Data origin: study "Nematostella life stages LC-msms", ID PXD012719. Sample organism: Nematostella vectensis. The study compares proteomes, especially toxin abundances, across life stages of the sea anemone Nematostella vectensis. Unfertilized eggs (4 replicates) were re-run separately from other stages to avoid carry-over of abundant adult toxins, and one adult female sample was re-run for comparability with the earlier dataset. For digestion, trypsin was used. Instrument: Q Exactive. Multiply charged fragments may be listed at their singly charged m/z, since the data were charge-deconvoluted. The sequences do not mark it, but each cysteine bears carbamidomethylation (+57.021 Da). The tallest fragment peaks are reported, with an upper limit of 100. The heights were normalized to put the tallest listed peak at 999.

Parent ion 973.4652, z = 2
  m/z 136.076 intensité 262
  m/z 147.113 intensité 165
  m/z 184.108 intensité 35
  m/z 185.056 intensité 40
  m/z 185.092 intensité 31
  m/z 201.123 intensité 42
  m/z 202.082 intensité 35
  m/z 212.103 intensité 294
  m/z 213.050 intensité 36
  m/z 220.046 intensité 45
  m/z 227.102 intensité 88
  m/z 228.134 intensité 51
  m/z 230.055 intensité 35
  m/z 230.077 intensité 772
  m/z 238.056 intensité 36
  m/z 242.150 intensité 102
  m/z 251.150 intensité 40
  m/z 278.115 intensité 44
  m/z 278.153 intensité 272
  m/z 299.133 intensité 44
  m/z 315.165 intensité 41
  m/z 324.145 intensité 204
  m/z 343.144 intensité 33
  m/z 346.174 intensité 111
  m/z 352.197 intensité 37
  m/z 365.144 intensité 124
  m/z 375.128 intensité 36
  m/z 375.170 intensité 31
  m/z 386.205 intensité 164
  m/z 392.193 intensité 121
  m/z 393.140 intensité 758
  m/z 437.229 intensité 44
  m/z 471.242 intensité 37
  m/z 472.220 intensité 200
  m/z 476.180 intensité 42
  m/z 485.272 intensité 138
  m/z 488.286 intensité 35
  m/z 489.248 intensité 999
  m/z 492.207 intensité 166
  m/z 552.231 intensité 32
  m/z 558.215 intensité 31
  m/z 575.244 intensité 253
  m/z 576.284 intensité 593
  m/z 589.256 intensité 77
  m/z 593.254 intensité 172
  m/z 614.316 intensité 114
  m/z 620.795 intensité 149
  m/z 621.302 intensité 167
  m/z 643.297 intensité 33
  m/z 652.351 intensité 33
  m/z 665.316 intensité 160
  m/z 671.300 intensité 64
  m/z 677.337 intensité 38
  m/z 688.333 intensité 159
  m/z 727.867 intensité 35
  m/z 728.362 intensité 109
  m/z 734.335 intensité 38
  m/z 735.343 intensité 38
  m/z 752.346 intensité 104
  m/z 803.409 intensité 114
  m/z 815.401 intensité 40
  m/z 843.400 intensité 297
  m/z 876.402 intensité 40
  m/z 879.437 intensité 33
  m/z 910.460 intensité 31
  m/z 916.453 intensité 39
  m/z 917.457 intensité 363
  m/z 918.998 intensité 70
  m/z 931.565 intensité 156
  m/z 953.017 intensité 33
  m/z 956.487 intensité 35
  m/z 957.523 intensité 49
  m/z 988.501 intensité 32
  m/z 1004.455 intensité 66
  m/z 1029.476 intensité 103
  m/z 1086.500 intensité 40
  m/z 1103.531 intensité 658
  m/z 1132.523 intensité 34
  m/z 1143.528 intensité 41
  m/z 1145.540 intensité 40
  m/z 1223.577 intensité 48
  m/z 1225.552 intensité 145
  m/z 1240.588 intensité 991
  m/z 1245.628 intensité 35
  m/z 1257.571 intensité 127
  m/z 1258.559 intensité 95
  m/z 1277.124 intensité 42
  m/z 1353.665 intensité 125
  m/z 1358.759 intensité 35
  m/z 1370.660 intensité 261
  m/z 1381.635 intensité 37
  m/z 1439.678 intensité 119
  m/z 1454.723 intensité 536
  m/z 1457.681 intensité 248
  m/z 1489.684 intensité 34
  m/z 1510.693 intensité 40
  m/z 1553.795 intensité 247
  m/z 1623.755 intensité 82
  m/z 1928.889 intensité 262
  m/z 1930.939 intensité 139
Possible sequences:
1. DNYVTIHWNNISPNMK	near certain, 99%
Monoisotopic mass: 1944.9152 Da
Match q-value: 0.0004
Annotation:
imm(Y)	136.076
y1	147.113
int. PN-CO	184.108
int. SP	185.092
int. VT	201.123
a2	202.082
int. PN	212.103
b2-NH3	213.050
int. NI	228.134
b2	230.077
int. IH	251.150
int. NY	278.115
y2	278.153
int. SPN	299.133
int. NIS	315.165
int. HW	324.145
int. PNM	343.144
int. TIH	352.197
a3	365.144
b3-H2O	375.128
y3-NH3	375.170
y3	392.193
b3	393.140
int. IHW	437.229
y4-NH3	472.220
y4	489.248
b4	492.207
int. HWNN	552.231
b5-H2O	575.244
y5	576.284
b5	593.254
y10^2	620.795
y10^2 isotope	621.302
y11^2	677.337
b6-H2O	688.333
y12^2	727.867
y7	803.409
a7	815.401
b7	843.400
y8	917.457
b8	1029.476
y9-NH3	1086.500
y9	1103.531
b9	1143.528
y10-NH3	1223.577
y10	1240.588
b10	1257.571
y11	1353.665
b11	1370.660
b12-H2O	1439.678
y12	1454.723
b12	1457.681
y13	1553.795